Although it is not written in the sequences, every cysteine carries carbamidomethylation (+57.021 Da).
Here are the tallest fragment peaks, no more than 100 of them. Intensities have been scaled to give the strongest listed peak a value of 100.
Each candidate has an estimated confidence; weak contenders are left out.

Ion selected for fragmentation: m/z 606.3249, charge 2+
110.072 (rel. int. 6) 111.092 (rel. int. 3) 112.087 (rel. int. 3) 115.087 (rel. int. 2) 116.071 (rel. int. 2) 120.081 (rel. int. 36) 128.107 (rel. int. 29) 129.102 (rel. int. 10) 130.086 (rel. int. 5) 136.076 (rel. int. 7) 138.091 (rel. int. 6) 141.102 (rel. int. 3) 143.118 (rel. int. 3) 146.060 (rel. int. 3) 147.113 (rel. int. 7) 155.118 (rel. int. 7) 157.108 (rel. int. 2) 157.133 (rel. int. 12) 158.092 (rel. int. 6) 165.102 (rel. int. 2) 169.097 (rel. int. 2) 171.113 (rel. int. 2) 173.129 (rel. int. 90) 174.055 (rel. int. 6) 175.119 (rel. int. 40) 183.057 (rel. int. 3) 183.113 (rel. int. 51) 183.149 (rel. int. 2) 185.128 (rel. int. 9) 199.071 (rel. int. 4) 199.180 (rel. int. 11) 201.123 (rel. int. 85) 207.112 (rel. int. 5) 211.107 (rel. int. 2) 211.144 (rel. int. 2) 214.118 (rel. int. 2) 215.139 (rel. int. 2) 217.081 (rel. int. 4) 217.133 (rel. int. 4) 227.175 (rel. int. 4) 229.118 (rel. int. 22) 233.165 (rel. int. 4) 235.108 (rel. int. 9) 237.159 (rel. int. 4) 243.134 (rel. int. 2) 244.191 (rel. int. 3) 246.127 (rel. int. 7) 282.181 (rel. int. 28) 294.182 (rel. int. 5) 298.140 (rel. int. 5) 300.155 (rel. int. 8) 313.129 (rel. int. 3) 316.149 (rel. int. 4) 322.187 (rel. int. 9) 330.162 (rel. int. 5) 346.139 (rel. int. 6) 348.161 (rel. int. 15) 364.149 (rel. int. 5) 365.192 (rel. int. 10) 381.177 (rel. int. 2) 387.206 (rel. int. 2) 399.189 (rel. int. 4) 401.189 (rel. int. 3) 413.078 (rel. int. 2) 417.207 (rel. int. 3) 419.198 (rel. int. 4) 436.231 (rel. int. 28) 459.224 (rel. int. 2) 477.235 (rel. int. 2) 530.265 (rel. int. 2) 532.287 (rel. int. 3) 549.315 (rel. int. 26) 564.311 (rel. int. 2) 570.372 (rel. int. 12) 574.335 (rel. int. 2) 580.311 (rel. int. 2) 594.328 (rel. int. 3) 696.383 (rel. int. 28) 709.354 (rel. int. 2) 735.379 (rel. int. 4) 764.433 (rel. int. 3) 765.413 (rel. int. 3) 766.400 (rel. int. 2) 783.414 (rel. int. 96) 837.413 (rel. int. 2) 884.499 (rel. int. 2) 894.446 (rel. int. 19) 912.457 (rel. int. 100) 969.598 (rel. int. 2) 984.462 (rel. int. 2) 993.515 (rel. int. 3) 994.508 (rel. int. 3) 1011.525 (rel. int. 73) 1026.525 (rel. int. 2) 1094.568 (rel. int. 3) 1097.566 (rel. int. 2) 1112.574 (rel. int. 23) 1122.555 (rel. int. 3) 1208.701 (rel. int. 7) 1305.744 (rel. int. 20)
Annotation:
  112.087 imm(R-NH3)
  120.081 imm(F)
  157.108 y1-H2O
  157.133 int. LA-CO
  158.092 y1-NH3
  173.129 a2
  175.119 y1
  183.113 b2-H2O
  185.128 int. LA
  199.071 int. ES-H2O
  201.123 b2
  207.112 int. SF-CO
  211.107 int. VE-H2O
  217.081 int. ES
  229.118 int. VE
  235.108 int. SF
  282.181 b3-H2O
  298.140 int. VES-H2O
  316.149 int. VES
  346.139 int. ESF-H2O
  364.149 int. ESF
  365.192 y2
  436.231 y3
  477.235 int. ESFL
  532.287 y4-NH3
  549.315 y4
  696.383 y5
  783.414 y6
  894.446 y7-H2O
  912.457 y7
  993.515 y8-H2O
  994.508 y8-NH3
  1011.525 y8
  1094.568 y9-H2O
  1112.574 y9
Call: VTVESFLAW[Trp->Kynurenin]R
Est. probability: 0.90
PTMs: oxidation to kynurenine on W9
Formula: C56H86N14O16
Calculated monoisotopic mass: 1210.6346 Da
Intensity explained: 74%
Cleavages seen: 9 of 9
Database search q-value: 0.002
Order taken from the database: none

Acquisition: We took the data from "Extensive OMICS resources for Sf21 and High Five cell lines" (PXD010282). Organisms in this study: Spodoptera frugiperda and Trichoplusia ni. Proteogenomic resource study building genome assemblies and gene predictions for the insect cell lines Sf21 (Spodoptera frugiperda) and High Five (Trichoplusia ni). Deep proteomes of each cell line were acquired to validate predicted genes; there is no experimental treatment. The proteins had been digested by trypsin. Multiply charged fragments may be listed at their singly charged m/z, since the data were charge-deconvoluted.